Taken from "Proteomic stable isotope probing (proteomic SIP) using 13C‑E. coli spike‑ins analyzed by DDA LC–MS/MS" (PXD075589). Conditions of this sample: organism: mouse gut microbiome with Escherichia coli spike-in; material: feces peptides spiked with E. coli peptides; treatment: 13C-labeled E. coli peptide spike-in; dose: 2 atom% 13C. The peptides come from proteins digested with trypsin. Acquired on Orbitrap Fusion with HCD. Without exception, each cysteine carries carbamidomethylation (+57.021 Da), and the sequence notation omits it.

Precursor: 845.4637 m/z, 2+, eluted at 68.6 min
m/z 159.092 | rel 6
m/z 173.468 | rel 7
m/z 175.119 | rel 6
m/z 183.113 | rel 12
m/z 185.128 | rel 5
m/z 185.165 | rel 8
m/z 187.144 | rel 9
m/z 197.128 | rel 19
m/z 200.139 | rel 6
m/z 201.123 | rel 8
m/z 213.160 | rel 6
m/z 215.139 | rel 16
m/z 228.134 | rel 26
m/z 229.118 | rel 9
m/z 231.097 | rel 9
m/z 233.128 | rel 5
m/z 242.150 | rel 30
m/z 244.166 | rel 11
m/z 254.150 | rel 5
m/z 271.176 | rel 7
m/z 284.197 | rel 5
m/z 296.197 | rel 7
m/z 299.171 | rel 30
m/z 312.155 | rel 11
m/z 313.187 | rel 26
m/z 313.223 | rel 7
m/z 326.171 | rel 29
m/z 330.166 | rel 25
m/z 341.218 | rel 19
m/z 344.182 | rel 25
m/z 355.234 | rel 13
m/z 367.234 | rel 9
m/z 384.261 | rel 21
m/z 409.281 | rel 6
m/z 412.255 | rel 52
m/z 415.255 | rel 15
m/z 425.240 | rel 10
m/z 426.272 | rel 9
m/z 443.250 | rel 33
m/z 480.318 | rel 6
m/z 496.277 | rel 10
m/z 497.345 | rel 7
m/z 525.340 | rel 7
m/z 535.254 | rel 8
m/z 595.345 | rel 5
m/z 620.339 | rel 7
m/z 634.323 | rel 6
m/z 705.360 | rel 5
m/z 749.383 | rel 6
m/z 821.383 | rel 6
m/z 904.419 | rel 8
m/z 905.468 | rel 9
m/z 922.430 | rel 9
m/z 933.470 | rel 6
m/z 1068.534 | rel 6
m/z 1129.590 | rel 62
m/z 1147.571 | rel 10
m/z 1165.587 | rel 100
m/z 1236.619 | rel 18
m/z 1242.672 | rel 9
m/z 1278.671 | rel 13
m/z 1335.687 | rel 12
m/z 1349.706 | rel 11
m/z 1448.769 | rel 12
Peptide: GAVIALPYGVEGFATPK, probability 0.99
Calculated mass: 1688.9138 Da
Precursor mass error: -0.5 ppm
Explained intensity: 36%
Bond coverage: 9 of 16
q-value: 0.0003
Residues the ladder does not order: G1-V3, G9-V10, G12-T15, P16-K17
Explained peaks: y2 244.166, y6 620.339, y7 749.383, y9 905.468, y10 1068.534, y11 1165.587, y12 1278.671, y13 1349.706, b3 228.134, b4 341.218, b5 412.255, b6 525.340, y11-H2O 1147.571, a3 200.139, a4 313.223, a5 384.261, a6 497.345, int(AVI) 284.197, int(AVIA) 355.234